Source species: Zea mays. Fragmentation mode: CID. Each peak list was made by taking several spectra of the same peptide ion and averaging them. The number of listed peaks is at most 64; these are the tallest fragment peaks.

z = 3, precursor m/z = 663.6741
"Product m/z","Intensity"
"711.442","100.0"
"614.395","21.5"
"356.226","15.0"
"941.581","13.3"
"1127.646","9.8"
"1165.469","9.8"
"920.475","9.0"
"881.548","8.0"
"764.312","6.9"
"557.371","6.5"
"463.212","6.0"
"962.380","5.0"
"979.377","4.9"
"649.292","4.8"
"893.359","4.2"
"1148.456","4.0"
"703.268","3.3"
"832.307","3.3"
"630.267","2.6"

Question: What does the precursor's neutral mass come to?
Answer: The expression (m/z − 1.00728) × 3 evaluates to 1988.000 Da.

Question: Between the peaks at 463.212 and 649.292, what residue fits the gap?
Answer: The difference is 186.080, which corresponds to tryptophan (W), residue mass 186.079.

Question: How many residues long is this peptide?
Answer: Its length is 18 residues.

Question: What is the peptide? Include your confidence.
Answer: VSFEWDESQGIPGAVLVR
Posterior probability: 0.99

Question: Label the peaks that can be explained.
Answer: 557.371 = y5, 614.395 = y6, 711.442 = y7, 356.226 = y7^2+, 881.548 = y9, 463.212 = b4, 649.292 = b5, 764.312 = b6, 893.359 = b7, 1165.469 = b10, 962.380 = b8-18

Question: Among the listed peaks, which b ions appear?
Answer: b4, b5, b6, b7 and b10.

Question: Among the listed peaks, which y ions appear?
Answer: y5, y6, y7 and y9.

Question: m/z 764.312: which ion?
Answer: m/z: 764.312 | Ion: b6 | Description: the first 6 residues (VSFEWD), charge 1+